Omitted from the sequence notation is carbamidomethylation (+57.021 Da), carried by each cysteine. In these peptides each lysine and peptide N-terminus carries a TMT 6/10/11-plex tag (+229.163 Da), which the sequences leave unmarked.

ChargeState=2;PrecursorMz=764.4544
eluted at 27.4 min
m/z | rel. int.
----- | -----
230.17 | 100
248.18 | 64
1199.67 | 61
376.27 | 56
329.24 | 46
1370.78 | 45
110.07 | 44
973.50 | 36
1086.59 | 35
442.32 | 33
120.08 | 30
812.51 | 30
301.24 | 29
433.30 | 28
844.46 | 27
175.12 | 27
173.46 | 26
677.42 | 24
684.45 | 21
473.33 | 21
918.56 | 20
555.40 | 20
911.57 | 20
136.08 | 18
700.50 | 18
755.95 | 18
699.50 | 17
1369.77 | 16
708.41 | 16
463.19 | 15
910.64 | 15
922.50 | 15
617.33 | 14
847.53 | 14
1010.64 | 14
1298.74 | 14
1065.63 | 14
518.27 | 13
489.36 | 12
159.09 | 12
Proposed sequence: VLIEQVVGQASR (99%)
Mods: only the fixed ones | Chemical formula: C64[13C]4H119N18[15N]O20 | Calculated monoisotopic mass: 1526.8983 Da | Mass error: -2.7 ppm | Backbone bonds with an ion: 8 of 11 | Protein's organism: Chaetomium thermophilum | Observed mass: 1526.894 Da | Residues the ladder does not order: G8-S11
Ion assignments:
  175.12 y_1
  230.17 cleaved tag
  301.24 a_1
  329.24 b_1
  442.32 b_2
  518.27 y_5
  555.40 b_3
  617.33 y_6
  684.45 b_4
  755.95 p-17(2+)
  812.51 b_5
  844.46 y_8
  911.57 b_6
  973.50 y_9
  1010.64 b_7
  1086.59 y_10
  1199.67 y_11

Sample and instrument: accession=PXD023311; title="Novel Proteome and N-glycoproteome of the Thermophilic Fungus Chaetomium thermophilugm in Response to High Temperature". In terms of species, the sample is from Thermochaetoides thermophila. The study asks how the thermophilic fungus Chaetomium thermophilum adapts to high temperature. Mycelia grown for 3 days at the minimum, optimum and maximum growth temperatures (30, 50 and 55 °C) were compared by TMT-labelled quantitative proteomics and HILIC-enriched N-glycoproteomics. The sample: strain: CGMCC 3.17990; material: mycelium; medium: CCM medium; time: 3 days growth; temperature: 30, 50 and 55 °C mixed in one TMT set; fraction: 6. Proteins were cut into peptides with trypsin. Fragmentation was carried out by HCD, with Q Exactive Plus as the instrument.